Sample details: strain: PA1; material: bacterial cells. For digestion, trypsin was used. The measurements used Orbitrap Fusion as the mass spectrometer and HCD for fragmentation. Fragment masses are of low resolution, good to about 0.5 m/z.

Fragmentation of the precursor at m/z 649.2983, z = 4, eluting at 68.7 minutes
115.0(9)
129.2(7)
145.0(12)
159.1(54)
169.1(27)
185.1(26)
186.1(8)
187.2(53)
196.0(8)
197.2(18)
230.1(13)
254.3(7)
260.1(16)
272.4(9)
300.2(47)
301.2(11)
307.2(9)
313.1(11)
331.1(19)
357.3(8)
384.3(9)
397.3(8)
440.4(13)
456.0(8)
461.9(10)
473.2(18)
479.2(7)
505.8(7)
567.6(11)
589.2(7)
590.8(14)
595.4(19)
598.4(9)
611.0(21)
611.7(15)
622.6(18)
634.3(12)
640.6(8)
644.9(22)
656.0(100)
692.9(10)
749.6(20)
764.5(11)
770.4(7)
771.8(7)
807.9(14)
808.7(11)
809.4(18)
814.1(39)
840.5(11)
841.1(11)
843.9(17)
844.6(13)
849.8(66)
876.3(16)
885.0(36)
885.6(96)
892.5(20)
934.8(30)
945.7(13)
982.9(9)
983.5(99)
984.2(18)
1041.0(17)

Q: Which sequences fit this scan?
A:
* DALASGDPVAAENYFQHGEHYFR, probability 99%

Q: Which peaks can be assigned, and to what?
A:
* 622.6 = y4
* 945.7 = y7
* 611.0 = y9 2+
* 749.6 = y11 2+
* 814.1 = y12 2+
* 849.8 = y13 2+
* 885.0 = y14 2+
* 934.8 = y15 2+
* 656.0 = y16 3+
* 187.2 = b2
* 300.2 = b3
* 169.1 = b2-H2O
* 440.4 = b5-H2O
* 159.1 = a2
* 272.4 = a3
* 644.9 = precursor-H2O 4+